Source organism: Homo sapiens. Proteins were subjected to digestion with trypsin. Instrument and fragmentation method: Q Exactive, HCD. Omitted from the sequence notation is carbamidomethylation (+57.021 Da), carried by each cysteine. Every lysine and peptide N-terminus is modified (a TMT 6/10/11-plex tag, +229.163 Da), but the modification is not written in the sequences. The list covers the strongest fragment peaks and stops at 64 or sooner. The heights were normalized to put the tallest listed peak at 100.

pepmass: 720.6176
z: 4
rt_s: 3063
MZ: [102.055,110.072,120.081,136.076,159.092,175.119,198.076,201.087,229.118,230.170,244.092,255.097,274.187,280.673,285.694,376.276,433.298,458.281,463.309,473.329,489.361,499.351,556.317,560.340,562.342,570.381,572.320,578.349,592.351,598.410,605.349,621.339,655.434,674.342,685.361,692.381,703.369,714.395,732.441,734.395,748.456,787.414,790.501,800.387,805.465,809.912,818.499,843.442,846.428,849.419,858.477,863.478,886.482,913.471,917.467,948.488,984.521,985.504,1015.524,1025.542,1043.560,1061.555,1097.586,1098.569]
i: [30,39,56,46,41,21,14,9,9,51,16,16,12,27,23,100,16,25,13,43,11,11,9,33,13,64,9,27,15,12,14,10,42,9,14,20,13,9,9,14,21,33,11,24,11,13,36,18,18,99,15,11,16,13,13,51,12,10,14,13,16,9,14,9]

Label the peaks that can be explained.
376.276 (y1), 849.419 (b5), 120.081 (immonium F), 230.170 (cleaved tag), 948.488 (b6), 159.092 (immonium W), 110.072 (immonium H), 560.340 (y2-H2O), 102.055 (immonium E), 578.349 (y2), 458.281 (b2), 748.456 (y4), 1043.560 (b7-H2O), 1097.586 (y7), 605.349 (b3), 734.395 (b4), 809.912 (y12²⁺), 863.478 (y5)

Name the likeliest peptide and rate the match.
IDFEDVIAEPEGTHSFDGIW[Oxidation]K
Probability correct: 90%

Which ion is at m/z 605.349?
The ion b3 gives the peak at m/z 605.349; it corresponds to the first 3 residues (IDF), charge 1+.

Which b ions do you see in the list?
b2, b3, b4, b5 and b6.

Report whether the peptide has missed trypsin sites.
No missed sites.